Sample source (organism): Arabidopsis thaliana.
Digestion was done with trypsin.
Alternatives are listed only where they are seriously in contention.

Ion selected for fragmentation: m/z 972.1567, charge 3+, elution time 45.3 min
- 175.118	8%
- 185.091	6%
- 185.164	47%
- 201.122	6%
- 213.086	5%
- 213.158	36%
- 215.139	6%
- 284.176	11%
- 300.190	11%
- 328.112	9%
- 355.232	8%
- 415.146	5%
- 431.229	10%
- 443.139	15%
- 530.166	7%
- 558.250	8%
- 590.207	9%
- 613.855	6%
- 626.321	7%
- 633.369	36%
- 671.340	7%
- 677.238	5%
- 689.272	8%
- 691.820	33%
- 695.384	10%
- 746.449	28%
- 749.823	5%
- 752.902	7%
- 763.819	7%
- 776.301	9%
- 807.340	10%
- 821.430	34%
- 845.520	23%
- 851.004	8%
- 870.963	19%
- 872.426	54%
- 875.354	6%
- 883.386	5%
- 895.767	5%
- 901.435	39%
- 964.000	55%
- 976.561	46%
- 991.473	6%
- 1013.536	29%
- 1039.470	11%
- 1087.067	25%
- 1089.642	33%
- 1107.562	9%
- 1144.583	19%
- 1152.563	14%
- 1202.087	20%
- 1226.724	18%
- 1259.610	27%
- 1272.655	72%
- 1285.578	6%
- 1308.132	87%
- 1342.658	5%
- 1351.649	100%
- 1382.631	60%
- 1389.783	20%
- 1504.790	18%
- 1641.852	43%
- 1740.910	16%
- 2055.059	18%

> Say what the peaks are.
175.12 is y1 | 185.09 is internal SP | 185.16 is a2 | 201.12 is internal IS | 213.09 is internal PD | 213.16 is b2 | 300.19 is b3 | 328.11 is internal PDD | 415.15 is internal SPDD | 443.14 is internal PDDD | 590.21 is internal PDDDF | 613.86 is y10^2 | 633.37 is y5 | 689.27 is internal PDDDFV | 695.38 is y11^2 | 746.45 is y6 | 752.90 is y12^2 | 821.43 is y13^2 | 845.52 is y7 | 870.96 is y14^2 | 872.43 is y21^3 | 901.44 is y22^3 | 964.00 is y15^2 | 976.56 is y8 | 1013.54 is y16^2 | 1087.07 is y17^2 | 1089.64 is y9 | 1144.58 is y18^2 | 1202.09 is y19^2 | 1259.61 is y20^2 | 1308.13 is y21^2 | 1342.66 is y22-18^2 | 1351.65 is y22^2 | 1504.79 is y12 | 1641.85 is y13 | 1740.91 is y14

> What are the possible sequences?
- VISPDDDFVWVHDYHLMVLPTFLR | confident